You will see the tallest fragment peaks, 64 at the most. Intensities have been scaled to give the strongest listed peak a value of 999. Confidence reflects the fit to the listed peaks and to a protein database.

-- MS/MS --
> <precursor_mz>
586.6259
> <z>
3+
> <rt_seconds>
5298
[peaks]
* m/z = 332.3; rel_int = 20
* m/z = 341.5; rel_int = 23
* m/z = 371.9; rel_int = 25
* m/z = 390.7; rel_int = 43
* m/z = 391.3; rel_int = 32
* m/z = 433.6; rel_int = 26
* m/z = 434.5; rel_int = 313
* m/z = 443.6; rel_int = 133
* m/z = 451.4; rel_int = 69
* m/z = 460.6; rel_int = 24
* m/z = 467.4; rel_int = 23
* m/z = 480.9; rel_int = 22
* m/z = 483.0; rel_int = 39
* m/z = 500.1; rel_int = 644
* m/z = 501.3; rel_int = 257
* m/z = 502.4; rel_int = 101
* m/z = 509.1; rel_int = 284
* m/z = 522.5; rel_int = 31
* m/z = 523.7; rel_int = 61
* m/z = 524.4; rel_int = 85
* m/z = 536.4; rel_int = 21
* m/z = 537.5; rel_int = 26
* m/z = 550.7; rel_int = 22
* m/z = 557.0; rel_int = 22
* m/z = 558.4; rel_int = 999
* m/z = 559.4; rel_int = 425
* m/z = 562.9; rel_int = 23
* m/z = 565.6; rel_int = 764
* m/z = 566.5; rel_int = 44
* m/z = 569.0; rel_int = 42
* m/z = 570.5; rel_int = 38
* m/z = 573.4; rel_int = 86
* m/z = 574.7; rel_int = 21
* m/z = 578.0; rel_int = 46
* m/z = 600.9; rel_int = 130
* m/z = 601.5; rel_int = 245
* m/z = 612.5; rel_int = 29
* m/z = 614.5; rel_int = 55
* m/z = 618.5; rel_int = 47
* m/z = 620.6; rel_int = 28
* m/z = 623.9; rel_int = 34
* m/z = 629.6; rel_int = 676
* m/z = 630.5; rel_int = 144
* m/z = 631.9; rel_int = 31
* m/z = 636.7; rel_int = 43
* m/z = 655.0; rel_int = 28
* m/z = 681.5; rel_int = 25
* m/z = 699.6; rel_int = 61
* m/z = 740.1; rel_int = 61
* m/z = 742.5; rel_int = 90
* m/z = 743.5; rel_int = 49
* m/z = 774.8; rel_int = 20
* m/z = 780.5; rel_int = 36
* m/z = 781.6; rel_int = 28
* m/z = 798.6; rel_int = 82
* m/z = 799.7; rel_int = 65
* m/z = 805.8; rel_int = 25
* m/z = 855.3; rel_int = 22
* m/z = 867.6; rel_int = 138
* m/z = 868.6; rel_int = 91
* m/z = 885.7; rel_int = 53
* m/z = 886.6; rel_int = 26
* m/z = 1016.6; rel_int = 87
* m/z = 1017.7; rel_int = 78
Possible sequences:
1. (tmtpro)-C(cam)FSVSMLAGPNDR, 99%
Modified residues: a TMTpro tag on the N-terminus and carbamidomethylation on C1 | Elemental formula: C68[13C]7H121N19[15N]2O23S2 | Calculated mass: 1756.8561 Da | Intensity explained: 71% | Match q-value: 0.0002 | Species: Homo sapiens | Precursor neutral mass: 1756.856 Da | Residues whose order the peaks leave open: C1-F2, P10-R13
Fragment assignments: 371.9: y7²⁺; 443.6: b5²⁺; 480.9: y9²⁺; 500.1: b6-H2O²⁺; 501.3: y4; 502.4: y4 iso1; 509.1: b6²⁺; 558.4: y5; 559.4: y5 iso1; 565.6: b7²⁺; 600.9: b8²⁺; 612.5: b2; 629.6: b9²⁺ or y6; 681.5: b3-H2O; 699.6: b3; 742.5: y7; 743.5: y7 iso1; 780.5: b4-H2O; 798.6: b4; 867.6: b5-H2O; 868.6: b5-H2O iso1; 885.7: b5; 886.6: b5 iso1; 1016.6: b6

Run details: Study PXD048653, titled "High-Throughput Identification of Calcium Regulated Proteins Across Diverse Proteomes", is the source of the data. Species of origin: Homo sapiens. Sample details: strain: HEK293T; material: cell lysate, soluble fraction after heating; treatment: thermal gradient 42-62 °C (PISA). Protein digestion was performed with trypsin. Data were collected with CID fragmentation on Orbitrap Eclipse. The fragment scans are low resolution (about ±0.5 m/z).